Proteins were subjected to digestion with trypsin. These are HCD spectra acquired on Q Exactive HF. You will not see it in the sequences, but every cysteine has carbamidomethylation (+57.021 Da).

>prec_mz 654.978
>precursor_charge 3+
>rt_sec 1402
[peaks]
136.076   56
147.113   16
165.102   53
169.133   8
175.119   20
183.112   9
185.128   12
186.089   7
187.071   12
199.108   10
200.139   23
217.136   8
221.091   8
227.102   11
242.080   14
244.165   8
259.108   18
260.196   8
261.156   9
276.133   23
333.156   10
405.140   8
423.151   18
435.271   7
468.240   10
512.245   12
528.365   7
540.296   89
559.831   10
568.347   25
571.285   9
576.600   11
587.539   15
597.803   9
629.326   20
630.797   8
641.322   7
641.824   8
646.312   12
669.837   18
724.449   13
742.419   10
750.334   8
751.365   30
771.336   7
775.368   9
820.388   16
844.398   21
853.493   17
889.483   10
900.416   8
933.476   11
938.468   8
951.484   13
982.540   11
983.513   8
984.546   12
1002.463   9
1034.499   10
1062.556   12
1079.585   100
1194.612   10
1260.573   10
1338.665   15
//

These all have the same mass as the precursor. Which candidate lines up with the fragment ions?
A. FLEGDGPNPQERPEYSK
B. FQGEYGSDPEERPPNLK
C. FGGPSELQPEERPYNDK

The answer is B.

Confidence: very high, 99%
Marked peaks: y1 (147.113) | y2 (260.196) | y5 (568.347) | y6 (724.449) | y7 (853.493) | y8 (982.540) | y9 (1079.585) | y9^2+ (540.296) | y10 (1194.612) | y10^2+ (597.803) | y11^2+ (641.322) | y12 (1338.665) | y12^2+ (669.837) | y13^2+ (751.365) | y15^2+ (844.398) | b2 (276.133) | b3 (333.156) | y9-17 (1062.556) | b2-17 (259.108) | int(QG) (186.089) | int(GE) (187.071) | int(PE-28) (199.108) | int(YG) (221.091) | int(PE) (227.102) | int(YGSD) (423.151) | int(PEER) (512.245) | immonium Y (136.076) | y11^2+ 13C (641.824)